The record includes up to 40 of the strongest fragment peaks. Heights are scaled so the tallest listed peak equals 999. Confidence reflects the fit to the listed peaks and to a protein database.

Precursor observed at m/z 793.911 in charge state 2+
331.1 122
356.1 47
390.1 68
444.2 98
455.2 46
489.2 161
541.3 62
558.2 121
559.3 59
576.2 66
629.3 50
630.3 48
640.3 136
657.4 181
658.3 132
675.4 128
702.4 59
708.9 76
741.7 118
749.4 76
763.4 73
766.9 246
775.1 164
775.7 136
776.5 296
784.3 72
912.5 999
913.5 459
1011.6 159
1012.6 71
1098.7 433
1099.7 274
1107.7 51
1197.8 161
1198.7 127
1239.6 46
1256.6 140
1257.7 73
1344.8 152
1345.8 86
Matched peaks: y3 at 331.1; b3 at 390.1; y4 at 444.2; b4 at 489.2; b5-H2O at 558.2; b5 at 576.2; b6-H2O at 657.4; b6 at 675.4; y6 at 702.4; y8 at 912.5; y8 M+1 at 913.5; y9 at 1011.6; y9 M+1 at 1012.6; y10 at 1098.7; y10 M+1 at 1099.7; y11 at 1197.8; y11 M+1 at 1198.7; b11-NH3 at 1239.6; b11 at 1256.6; b11 M+1 at 1257.7; y12 at 1344.8; y12 M+1 at 1345.8
Shortlist:
  NQM[Oxidation]VSVPLEELPSK 0.99
Modified residues: oxidation on M3
Theoretical neutral mass: 1585.8022 Da
Share of listed intensity explained: 69%
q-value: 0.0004
Precursor neutral mass: 1585.807 Da
Stretches of unproven order: N1-Q2, P7-L8, P12-K14

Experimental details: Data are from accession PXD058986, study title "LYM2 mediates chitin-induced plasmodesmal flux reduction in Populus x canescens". Material from Populus tremula x Populus alba was analysed. The sample: strain: INRA 717-1B4; material: leaf; extract: chitin bead affinity pull-down, SDS-PAGE gel slice in-gel tryptic digest. The protease used was trypsin. The mass spectrometer used for acquisition was LTQ Orbitrap Velos. Fragment masses are of low resolution, good to about 0.5 m/z.